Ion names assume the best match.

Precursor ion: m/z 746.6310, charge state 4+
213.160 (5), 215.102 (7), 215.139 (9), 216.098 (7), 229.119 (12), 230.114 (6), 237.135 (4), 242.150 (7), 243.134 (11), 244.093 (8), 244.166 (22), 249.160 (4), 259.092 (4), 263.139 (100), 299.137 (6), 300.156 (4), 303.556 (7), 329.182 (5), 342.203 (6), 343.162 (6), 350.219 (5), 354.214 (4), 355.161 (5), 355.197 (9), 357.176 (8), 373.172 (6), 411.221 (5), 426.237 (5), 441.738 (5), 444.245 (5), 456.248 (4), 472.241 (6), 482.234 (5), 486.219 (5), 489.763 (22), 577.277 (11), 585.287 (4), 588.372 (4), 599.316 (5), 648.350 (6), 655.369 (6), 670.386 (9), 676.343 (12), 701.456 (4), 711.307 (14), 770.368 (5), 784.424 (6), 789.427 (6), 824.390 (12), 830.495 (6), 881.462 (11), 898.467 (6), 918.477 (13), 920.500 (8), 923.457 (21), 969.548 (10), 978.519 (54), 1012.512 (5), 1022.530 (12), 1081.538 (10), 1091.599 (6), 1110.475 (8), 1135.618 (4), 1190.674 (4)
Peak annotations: 655.369 is y5; 784.424 is y6 +E; 881.462 is y7 +P; 978.519 is y8 +P; 489.763 is y8++; 1091.599 is y9 +I; 1190.674 is y10 +V; 1110.475 is b9
Putative peptide: MTQEEYTNLVVDQLEVIPPEMIVHR (confidence 0.90)
Elemental formula: C131H211N33O42S2
Calculated monoisotopic mass: 2982.4831 Da
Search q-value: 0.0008
Neutral mass: 2982.495 Da
Peptide ends: one end was not made by the enzyme
Stretches of unproven order: M1-L9, V10-E15, M21-R25

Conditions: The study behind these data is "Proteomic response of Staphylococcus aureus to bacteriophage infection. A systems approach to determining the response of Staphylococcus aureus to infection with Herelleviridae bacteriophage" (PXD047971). Organism of origin: Staphylococcus aureus. Conditions of this sample: strain: SA191REV (sequence type 239); material: cells; medium: LB. Cleaved with trypsin. The data come from Q Exactive HF.